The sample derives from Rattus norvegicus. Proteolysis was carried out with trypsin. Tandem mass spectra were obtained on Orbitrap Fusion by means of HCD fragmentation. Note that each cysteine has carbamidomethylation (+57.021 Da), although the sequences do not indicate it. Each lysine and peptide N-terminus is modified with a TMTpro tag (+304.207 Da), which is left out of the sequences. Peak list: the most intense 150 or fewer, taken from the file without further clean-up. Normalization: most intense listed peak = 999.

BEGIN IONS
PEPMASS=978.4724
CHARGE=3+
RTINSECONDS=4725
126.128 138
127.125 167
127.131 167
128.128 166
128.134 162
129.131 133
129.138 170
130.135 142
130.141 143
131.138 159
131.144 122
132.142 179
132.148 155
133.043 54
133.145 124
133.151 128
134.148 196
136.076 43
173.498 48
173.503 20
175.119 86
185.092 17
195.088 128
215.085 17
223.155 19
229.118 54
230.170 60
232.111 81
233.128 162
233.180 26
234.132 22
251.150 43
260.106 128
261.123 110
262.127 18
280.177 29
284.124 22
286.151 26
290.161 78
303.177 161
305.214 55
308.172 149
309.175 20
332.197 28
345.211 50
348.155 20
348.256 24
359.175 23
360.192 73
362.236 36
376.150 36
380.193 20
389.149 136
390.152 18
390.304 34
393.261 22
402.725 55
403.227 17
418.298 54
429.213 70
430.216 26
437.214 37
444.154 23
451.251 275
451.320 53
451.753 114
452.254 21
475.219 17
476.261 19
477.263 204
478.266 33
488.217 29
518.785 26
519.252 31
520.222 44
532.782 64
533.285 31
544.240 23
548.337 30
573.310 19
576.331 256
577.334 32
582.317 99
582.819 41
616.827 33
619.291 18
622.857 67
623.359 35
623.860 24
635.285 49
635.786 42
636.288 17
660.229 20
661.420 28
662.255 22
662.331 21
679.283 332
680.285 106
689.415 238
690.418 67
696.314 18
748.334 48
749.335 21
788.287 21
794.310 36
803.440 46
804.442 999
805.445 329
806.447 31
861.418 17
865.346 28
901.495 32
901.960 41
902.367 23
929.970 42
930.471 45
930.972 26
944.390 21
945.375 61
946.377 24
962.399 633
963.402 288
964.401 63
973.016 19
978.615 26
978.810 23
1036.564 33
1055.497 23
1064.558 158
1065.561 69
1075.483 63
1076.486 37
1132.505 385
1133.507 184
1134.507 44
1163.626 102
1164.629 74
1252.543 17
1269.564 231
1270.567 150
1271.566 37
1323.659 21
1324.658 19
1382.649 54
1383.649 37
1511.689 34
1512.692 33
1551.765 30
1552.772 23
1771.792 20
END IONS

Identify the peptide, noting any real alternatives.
{"GDVIDPYVCVEIHGIPADCSEQR": "99%"}

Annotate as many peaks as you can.
175.119,y1
303.177,y2
519.252,y4
679.283,y5
794.310,y6
865.346,y7
962.399,y8
1075.483,y9
1132.505,y10
1269.564,y11
635.285,y11 2+
1382.649,y12
1511.689,y13
362.236,b1
477.263,b2
576.331,b3
689.415,b4
804.442,b5
901.495,b6
1064.558,b7
1163.626,b8
1323.659,b9
1551.765,b11
929.970,b14 2+
286.151,y2-NH3
662.255,y5-NH3
389.149,y6-NH3 2+
944.390,y8-H2O
945.375,y8-NH3
1252.543,y11-NH3
548.337,a3
661.420,a4
1036.564,a7
195.088,internal HG
223.155,internal IH-CO
229.118,internal ID
232.111,internal VC-CO
233.128,internal PY-CO
251.150,internal IH
260.106,internal VC
261.123,internal PY
284.124,internal PAD
308.172,internal IHG
359.175,internal VCV
360.192,internal PYV
376.150,internal DPY
380.193,internal EIH
437.214,internal EIHG
444.154,internal PADC
475.219,internal DPYV
488.217,internal VCVE
520.222,internal PYVC
619.291,internal PYVCV
660.229,internal PADCSE
748.334,internal PYVCVE
133.043,C(cam) immonium
136.076,Y immonium
305.214,tag ion
126.128,tag reporter
127.125,tag reporter
127.131,tag reporter
128.128,tag reporter
128.134,tag reporter
129.131,tag reporter
129.138,tag reporter
130.135,tag reporter
130.141,tag reporter
131.138,tag reporter
131.144,tag reporter
132.142,tag reporter
132.148,tag reporter
133.145,tag reporter
133.151,tag reporter
134.148,tag reporter
234.132,internal PY-CO isotope
262.127,internal PY isotope
309.175,internal IHG isotope
478.266,b2 isotope
577.334,b3 isotope
635.786,y11 2+ isotope
636.288,y11 2+ 2nd isotope
680.285,y5 isotope
690.418,b4 isotope
749.335,internal PYVCVE isotope
805.445,b5 isotope
806.447,b5 2nd isotope
930.471,b14 2+ isotope
930.972,b14 2+ 2nd isotope
946.377,y8-NH3 isotope
963.402,y8 isotope
964.401,y8 2nd isotope
1065.561,b7 isotope
1076.486,y9 isotope
1133.507,y10 isotope
1134.507,y10 2nd isotope
1164.629,b8 isotope
1270.567,y11 isotope
1271.566,y11 2nd isotope
1324.658,b9 isotope
1383.649,y12 isotope
1512.692,y13 isotope
1552.772,b11 isotope

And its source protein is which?
Inactive phospholipase C-like protein 1 (Plcl1, Q62688), residues 744 to 766.

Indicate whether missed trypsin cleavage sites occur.
No missed sites.

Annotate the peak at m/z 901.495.
That's b6 at m/z 901.495, in other words the first 6 residues (GDVIDP), charge 1+.